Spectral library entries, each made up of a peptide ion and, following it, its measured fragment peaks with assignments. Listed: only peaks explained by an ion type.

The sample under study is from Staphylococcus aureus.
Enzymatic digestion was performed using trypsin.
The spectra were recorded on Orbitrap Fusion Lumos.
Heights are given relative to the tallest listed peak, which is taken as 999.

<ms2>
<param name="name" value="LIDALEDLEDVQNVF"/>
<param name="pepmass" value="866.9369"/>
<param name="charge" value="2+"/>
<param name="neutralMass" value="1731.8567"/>
<x>120.081 166.087 199.181 201.124 214.119 215.140 227.176 228.135 229.119 243.110 243.136 245.077 265.156 300.157 342.203 358.164 385.247 413.242 429.200 473.193 526.327 655.372 752.392 770.399 883.476 1012.516 1109.543 1127.553</x>
<i>775 148 578 156 221 160 226 165 219 295 175 146 138 582 418 444 120 720 211 189 197 258 153 955 277 269 200 999</i>
<ann>"imm(F)" "y1" "a2" "int. ID-CO" "int. NV" "int. LE-CO" "b2" "int. VQ" "int. ID" "int. QN" "int. LE" "int. ED" "y2" "int. IDA" "b3" "int. LED" "a4" "b4" "int. DALE" "int. DLED" "b5" "b6" "b7-H2O" "b7" "b8" "b9" "b10-H2O" "b10"</ann>
</ms2>
Confidence: 0.99